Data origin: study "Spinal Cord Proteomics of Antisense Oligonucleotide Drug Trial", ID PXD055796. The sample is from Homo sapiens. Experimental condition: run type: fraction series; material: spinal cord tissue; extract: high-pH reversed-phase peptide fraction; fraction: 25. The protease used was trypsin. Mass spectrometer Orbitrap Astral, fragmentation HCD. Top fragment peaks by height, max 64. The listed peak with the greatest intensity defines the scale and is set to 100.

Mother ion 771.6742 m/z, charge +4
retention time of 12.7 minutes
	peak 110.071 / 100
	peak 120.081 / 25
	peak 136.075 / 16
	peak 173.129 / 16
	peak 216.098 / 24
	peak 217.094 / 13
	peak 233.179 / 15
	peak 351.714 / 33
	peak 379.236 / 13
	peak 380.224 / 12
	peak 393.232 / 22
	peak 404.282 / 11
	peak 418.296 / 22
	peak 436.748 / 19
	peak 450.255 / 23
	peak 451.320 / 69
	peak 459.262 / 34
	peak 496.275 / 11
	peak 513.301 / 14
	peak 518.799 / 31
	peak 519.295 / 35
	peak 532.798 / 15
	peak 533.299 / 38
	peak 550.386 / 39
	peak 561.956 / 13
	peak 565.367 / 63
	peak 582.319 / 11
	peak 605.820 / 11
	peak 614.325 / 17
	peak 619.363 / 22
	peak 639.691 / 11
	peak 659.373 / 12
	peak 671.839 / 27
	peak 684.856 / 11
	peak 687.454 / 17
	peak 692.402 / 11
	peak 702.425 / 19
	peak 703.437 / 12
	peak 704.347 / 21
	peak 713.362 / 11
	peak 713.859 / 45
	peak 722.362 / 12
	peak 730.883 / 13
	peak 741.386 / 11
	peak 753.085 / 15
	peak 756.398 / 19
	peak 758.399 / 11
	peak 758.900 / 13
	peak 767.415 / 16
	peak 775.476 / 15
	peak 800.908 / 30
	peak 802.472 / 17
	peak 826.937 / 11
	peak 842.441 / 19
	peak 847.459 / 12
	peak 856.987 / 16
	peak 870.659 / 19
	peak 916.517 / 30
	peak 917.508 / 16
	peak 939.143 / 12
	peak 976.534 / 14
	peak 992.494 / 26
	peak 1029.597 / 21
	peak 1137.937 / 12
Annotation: Imm-H = 110.071, y1 = 451.320, b2 = 565.367, b9-NH3^2 = 713.859, y2 = 550.386, b5^2 = 459.262, b3^2 = 351.714, y5 = 916.517, b8^2 = 671.839, Imm-F = 120.081, TN internal = 216.098, b5-H2O^2 = 450.255, b4-H2O^2 = 393.232, b1 = 418.296, y6 = 1029.597, b3 = 702.425, y4 = 802.472, b7^2 = 614.325, y3 = 687.454, prec-NH3^4 = 767.415, Imm-Y = 136.075, b5 = 917.508, b6^2 = 532.798, b9^2 = 722.362, b7-NH3^2 = 605.820, b9-H2O^2 = 713.362
Likeliest peptide: [TMTpro]-LFHTNFYDTVGTIQLINDHVK[TMTpro]
Reliability: confident
Modifications: a TMTpro tag on the N-terminus and a TMTpro tag on K21
Chemical formula: C130[13C]14H221N31[15N]4O39
Precursor error: -1.9 ppm
Intensity explained: 55%
Bond coverage: 14 of 20
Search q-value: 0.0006
From protein: Kallistatin (SERPINA4, P29622)
Protein positions: 167-187
Order taken from the database: T4-N5, V10-L15